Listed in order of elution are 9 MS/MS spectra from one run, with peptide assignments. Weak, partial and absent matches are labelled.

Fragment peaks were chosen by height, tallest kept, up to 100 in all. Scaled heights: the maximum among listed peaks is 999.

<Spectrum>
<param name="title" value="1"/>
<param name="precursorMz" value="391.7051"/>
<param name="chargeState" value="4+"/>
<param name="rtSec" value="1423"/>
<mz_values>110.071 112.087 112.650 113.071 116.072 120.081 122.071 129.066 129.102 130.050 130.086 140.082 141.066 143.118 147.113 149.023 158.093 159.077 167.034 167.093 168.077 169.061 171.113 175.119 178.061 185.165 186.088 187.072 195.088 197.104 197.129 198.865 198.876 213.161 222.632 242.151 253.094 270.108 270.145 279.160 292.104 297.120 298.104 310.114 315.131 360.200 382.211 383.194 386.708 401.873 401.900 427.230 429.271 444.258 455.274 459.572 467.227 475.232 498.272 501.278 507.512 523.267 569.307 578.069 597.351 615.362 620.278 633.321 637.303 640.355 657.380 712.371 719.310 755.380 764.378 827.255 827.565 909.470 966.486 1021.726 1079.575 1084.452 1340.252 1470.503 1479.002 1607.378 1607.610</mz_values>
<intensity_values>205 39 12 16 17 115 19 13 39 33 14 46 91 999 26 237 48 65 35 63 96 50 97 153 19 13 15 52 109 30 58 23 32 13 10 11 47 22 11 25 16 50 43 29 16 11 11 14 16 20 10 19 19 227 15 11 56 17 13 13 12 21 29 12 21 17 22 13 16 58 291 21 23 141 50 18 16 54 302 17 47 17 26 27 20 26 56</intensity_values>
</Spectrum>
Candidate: GIQGEIGHDGRP(+15.99)GVR (0.70); alternatively none of these (0.30)
Interpreted peaks: 175.119 y1 | 444.258 y4 | 222.632 y4 2+ | 657.380 y6 | 386.708 y7 2+ | 909.470 y8 | 966.486 y9 | 1079.575 y10 | 633.321 y12 2+ | 171.113 b2 | 158.093 y1-NH3 | 427.230 y4-NH3 | 640.355 y6-NH3 | 755.380 y7-NH3 | 475.232 y9-NH3 2+ | 467.227 b5-H2O | 637.303 b13-NH3 2+ | 143.118 a2 | 159.077 GE-CO internal | 167.093 GH-CO internal | 169.061 GE-H2O internal | 186.088 QG internal | 187.072 GE internal | 195.088 GH internal | 242.151 IQ internal | 253.094 HD internal | 270.145 P(+15.99)GV internal | 297.120 QGE-H2O internal | 310.114 GHD internal | 315.131 QGE internal | 110.071 Imm-H | 112.087 Imm-R-NH3

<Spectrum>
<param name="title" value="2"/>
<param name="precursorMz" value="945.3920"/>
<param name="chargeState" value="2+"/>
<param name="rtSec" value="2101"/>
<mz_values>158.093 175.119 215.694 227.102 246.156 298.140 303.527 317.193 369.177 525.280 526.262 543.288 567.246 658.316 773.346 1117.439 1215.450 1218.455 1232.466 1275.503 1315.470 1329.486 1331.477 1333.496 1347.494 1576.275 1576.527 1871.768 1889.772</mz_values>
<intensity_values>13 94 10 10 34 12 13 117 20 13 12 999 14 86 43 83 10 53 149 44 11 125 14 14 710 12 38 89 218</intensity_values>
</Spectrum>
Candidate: EGLSQSYTNDDDPEAAR plus a sodium ion in place of a proton (+21.982 Da), site not determined (0.40); alternatively none of these (0.60)
Interpreted peaks: 175.119 y1 | 246.156 y2 | 317.193 y3 | 543.288 y5 | 658.316 y6 | 773.346 y7 | 1117.439 b10 | 1232.466 b11 | 1347.494 b12 | 158.093 y1-NH3 | 525.280 y5-H2O | 526.262 y5-NH3 | 369.177 b4-H2O | 1215.450 b11-NH3 | 1329.486 b12-H2O | 1889.772 parent | 227.102 PE internal | 298.140 PEA internal

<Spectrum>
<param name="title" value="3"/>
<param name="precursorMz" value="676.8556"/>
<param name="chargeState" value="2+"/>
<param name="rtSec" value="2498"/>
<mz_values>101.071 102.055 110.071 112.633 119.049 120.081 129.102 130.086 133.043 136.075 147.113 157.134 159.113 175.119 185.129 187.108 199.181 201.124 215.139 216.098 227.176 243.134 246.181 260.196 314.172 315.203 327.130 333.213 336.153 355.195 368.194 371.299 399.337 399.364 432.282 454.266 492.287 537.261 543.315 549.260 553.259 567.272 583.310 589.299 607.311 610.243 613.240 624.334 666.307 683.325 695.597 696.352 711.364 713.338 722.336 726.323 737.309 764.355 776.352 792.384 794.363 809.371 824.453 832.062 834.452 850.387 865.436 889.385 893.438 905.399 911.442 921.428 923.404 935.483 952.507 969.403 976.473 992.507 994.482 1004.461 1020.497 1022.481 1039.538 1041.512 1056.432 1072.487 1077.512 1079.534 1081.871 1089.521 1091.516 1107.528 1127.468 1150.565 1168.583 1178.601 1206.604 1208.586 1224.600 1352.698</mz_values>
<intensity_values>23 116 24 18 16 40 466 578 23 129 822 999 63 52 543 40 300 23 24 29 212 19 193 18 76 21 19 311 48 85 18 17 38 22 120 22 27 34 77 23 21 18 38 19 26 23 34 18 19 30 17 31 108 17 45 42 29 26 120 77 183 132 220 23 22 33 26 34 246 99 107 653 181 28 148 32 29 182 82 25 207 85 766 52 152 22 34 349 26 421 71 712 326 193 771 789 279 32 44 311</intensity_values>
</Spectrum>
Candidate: ALESQLQEVSVK and a sodium ion in place of a proton (+21.982 Da), position not fixed by the fragments (0.90)
Interpreted peaks: 147.113 y1 | 246.181 y2 | 333.213 y3 | 432.282 y4 | 583.310 y5 | 711.364 y6 | 824.453 y7 | 952.507 y8 | 1039.538 y9 | 1168.583 y10 | 185.129 b2 | 314.172 b3 | 921.428 b8 | 1020.497 b9 | 1107.528 b10 | 1206.604 b11 | 129.102 y1-H2O | 130.086 y1-NH3 | 315.203 y3-H2O | 935.483 y8-NH3 | 1150.565 y10-H2O | 624.334 b6-H2O | 1089.521 b10-H2O | 157.134 a2 | 893.438 a8 | 992.507 a9 | 1079.534 a10 | 1178.601 a11 | 1352.698 parent | 159.113 VS-CO internal | 187.108 VS internal | 215.139 LE-CO internal | 216.098 SQ internal | 243.134 LE internal | 101.071 Imm-Q | 102.055 Imm-E

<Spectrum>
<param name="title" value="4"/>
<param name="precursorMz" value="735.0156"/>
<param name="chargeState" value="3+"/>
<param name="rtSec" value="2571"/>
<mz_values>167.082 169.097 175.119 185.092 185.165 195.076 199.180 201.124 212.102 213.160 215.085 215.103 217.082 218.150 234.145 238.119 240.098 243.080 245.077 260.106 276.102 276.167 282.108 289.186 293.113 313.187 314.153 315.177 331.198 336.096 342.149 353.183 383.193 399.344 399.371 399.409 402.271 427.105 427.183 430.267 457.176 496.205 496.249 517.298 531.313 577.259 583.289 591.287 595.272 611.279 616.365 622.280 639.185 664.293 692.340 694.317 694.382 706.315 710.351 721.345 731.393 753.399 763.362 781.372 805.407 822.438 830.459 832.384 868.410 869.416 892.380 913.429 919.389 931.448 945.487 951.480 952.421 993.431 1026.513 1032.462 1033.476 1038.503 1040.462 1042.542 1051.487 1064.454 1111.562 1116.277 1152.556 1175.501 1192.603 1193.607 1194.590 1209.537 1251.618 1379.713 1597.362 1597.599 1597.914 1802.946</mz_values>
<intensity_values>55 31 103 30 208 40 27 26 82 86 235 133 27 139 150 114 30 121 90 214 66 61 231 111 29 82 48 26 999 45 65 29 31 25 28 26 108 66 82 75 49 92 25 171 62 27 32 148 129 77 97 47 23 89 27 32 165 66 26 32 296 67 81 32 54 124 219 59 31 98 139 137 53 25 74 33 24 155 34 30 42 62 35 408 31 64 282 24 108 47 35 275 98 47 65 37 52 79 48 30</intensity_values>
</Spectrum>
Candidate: C(+39.99)VVDETHKVNSEQYELAAK (0.75); alternatively none of these (0.25)
Interpreted peaks: 218.150 y2 | 289.186 y3 | 402.271 y4 | 531.313 y5 | 694.382 y6 | 822.438 y7 | 951.480 y8 | 1038.503 y9 | 1152.556 y10 | 1251.618 y11 | 1379.713 y12 | 931.448 y16 2+ | 243.080 b2 | 342.149 b3 | 457.176 b4 | 952.421 b8 | 1051.487 b9 | 201.124 y2-NH3 | 805.407 y7-NH3 | 1033.476 b9-H2O | 892.380 b15-H2O 2+ | 215.085 a2 | 314.153 a3 | 496.249 ETHK internal

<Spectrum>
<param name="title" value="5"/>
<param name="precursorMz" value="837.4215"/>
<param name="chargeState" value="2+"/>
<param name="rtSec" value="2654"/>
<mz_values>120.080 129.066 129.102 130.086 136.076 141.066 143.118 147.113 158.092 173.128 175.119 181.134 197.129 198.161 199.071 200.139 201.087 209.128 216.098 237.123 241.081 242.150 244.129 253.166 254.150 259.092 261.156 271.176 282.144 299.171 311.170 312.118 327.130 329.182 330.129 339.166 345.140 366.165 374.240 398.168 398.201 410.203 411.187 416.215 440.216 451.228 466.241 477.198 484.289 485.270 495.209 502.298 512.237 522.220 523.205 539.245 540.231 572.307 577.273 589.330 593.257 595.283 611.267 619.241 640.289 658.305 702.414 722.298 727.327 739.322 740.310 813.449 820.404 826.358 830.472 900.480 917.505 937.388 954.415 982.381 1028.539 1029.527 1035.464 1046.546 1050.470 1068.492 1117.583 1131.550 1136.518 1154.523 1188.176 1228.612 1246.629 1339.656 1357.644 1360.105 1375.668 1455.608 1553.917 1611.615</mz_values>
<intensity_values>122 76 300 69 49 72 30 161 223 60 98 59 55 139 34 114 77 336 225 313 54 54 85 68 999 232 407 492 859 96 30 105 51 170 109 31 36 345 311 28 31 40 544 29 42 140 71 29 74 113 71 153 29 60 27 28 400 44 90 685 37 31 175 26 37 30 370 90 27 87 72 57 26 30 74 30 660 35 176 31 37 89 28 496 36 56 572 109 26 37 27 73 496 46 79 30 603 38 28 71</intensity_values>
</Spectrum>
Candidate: no confident match

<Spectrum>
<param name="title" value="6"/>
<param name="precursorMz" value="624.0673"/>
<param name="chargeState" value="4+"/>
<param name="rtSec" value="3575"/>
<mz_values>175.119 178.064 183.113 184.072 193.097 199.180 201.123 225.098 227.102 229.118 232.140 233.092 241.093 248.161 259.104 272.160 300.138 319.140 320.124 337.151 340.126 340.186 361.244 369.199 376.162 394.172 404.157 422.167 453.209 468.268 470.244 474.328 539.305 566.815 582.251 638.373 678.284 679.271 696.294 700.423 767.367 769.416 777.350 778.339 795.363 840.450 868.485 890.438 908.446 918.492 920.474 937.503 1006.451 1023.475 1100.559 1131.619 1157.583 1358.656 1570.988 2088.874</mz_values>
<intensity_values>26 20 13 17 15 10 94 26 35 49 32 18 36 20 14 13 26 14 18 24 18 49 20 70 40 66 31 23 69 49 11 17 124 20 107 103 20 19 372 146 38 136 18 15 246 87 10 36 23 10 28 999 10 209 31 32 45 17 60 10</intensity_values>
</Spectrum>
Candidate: IKYDFLHITPPM(+15.99)C(+57.02)C(+57.02)PEILTK with an M+1 precursor (0.65); alternatively IKYDFLHITP(+15.99)PMC(+57.02)C(+57.02)PEILTK with an M+1 precursor (0.10); alternatively IKYDFLHITPP(+15.99)MC(+57.02)C(+57.02)PEILTK with an M+1 precursor (0.10); alternatively none of these (0.15)
Localization is not certain.
Taxon: Schistosoma mansoni
Interpreted peaks, assuming the first: 248.161 y2 | 361.244 y3 | 474.328 y4 | 700.423 y6 | 1131.619 b9

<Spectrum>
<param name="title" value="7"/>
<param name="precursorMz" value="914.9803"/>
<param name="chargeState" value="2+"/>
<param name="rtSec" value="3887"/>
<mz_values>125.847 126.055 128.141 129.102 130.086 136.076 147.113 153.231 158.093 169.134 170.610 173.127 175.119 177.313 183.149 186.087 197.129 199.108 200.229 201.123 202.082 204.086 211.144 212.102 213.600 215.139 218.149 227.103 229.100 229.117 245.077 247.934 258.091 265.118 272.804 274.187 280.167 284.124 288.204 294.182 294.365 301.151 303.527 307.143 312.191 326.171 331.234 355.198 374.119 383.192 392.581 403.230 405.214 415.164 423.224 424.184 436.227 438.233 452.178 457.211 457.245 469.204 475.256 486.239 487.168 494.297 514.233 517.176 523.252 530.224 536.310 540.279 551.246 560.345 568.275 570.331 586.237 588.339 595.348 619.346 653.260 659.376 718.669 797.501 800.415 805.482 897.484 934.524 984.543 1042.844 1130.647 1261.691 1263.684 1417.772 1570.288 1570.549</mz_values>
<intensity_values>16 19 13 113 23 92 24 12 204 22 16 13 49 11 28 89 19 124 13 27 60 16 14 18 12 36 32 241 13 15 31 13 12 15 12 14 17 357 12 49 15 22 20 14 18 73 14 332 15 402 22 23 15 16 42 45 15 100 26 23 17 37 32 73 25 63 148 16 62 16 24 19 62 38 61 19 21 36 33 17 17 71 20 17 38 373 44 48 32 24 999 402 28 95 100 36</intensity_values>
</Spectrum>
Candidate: (+57.02)-GAPEGVMPVEPLTYLAK (0.65); alternatively none of these (0.35)
Interpreted peaks: 147.113 y1 | 218.149 y2 | 331.234 y3 | 494.297 y4 | 595.348 y5 | 805.482 y7 | 934.524 y8 | 1130.647 y10 | 1261.691 y11 | 1417.772 y13 | 186.087 b2 | 469.204 b5 | 568.275 b6 | 129.102 y1-H2O | 130.086 y1-NH3 | 201.123 y2-NH3 | 158.093 a2 | 540.279 a6 | 169.134 PV-CO internal | 183.149 PL-CO internal | 197.129 PV internal | 199.108 PE-CO internal | 211.144 PL internal | 215.139 LT internal | 227.103 PE internal | 229.100 MP internal | 229.117 VE internal | 265.118 TY internal | 284.124 PEG internal | 294.182 PLT-H2O internal | 312.191 PLT internal | 326.171 PVE internal | 383.192 PEGV internal | 423.224 PVEP internal | 457.211 MPVE internal | 475.256 PLTY internal | 514.233 PEGVM internal | 536.310 PVEPL internal | 588.339 PLTYL internal | 659.376 PLTYLA internal | 136.076 Imm-Y

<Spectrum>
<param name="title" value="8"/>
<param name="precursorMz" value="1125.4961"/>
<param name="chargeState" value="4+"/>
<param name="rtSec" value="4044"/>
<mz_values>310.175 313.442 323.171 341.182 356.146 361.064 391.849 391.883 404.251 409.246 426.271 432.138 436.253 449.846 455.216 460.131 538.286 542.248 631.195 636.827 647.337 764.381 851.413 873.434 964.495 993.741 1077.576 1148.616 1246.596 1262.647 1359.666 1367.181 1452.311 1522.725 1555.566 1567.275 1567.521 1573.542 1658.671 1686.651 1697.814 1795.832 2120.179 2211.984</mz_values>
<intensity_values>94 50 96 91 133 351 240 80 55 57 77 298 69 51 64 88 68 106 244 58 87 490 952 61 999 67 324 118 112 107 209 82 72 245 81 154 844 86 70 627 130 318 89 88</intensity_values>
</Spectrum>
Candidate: C(+39.99)C(+57.02)GVNGYEDYRESIPIAC(+57.02)C(+57.02)DHHVSTC(+57.02)LNALLSPEEVYK (0.40); alternatively none of these (0.60)
Interpreted peaks: 310.175 y2 | 409.246 y3 | 538.286 y4 | 764.381 y6 | 851.413 y7 | 964.495 y8 | 1077.576 y9 | 1148.616 y10 | 361.064 b3 | 460.131 b4 | 631.195 b6 | 1686.651 b14 | 1555.566 b13-H2O | 432.138 a4 | 356.146 PEE internal | 455.216 PEEV internal

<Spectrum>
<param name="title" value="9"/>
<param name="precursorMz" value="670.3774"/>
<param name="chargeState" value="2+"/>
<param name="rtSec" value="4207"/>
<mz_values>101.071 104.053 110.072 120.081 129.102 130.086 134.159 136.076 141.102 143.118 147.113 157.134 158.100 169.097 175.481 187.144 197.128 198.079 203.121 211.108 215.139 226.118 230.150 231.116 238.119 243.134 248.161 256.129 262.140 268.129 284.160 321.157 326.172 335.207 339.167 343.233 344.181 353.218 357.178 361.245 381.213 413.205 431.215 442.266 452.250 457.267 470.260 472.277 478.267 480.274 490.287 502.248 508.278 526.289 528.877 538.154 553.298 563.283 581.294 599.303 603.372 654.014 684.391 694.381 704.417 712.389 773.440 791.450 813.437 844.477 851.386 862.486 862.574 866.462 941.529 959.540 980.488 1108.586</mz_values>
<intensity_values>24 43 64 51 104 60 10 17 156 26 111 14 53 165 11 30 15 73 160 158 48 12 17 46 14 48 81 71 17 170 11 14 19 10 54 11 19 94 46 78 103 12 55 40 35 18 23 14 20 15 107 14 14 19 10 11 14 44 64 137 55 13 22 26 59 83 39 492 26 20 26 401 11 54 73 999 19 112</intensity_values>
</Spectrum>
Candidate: LN(-17.03)GLPASTLELTK (0.75); alternatively none of these (0.25)
Interpreted peaks: 147.113 y1 | 248.161 y2 | 361.245 y3 | 490.287 y4 | 603.372 y5 | 704.417 y6 | 791.450 y7 | 862.486 y8 | 959.540 y9 | 480.274 y9 2+ | 211.108 b2 | 268.129 b3 | 381.213 b4 | 478.267 b5 | 129.102 y1-H2O | 130.086 y1-NH3 | 230.150 y2-H2O | 343.233 y3-H2O | 472.277 y4-H2O | 773.440 y7-H2O | 844.477 y8-H2O | 941.529 y9-H2O | 353.218 a4 | 141.102 PA-CO internal | 169.097 PA internal | 187.144 TL-CO internal | 197.128 TL-H2O internal | 215.139 TL internal | 238.119 PAS-H2O internal | 243.134 LE internal | 256.129 PAS internal | 326.172 TLE-H2O internal | 344.181 TLE internal | 357.178 PAST internal | 431.215 STLE internal | 457.267 TLEL internal | 470.260 PASTL internal | 599.303 PASTLE internal

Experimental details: This sample is of Schistosoma mansoni origin. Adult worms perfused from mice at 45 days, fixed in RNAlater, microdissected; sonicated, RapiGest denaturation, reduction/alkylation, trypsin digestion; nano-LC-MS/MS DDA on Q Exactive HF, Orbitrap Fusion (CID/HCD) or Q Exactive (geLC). Sample details: material: esophageal fragment; time: adult, 45 days after mouse infection. Protein cleavage by trypsin.